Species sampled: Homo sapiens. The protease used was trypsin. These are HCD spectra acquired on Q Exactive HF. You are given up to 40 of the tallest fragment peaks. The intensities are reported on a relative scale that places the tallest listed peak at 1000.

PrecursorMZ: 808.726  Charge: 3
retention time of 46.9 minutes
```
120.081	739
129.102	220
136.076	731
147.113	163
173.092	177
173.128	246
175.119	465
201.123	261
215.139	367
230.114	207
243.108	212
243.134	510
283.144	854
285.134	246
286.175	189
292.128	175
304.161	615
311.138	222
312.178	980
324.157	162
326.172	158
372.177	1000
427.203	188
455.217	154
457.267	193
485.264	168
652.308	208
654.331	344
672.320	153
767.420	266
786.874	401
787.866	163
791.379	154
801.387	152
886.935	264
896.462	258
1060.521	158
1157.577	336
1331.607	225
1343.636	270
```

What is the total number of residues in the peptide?
Residues: 21.

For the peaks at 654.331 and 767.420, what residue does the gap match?
Delta = 113.089; match: leucine or isoleucine (L/I) (residue mass 113.084).

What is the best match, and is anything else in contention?
FYQNVSITQGEGGFEINLDHR
Estimated confidence: 0.99

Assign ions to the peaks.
{"120.081": "imm(F)", "136.076": "imm(Y)", "173.128": "int SI-CO", "175.119": "y1+", "201.123": "int SI", "215.139": "int IT", "230.114": "int TQ", "243.108": "int QN", "243.134": "int EI", "283.144": "a2+", "292.128": "int YQ", "311.138": "b2+", "312.178": "y2+", "427.203": "y3+", "652.308": "b5+", "654.331": "y5+", "672.320": "y12++", "767.420": "y6+", "786.874": "y14++", "886.935": "y16++", "896.462": "y7+", "1157.577": "y10+", "1343.636": "y12+"}

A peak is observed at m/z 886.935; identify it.
m/z 886.935 = y16++; the last 16 residues (SITQGEGGFEINLDHR), charge 2+.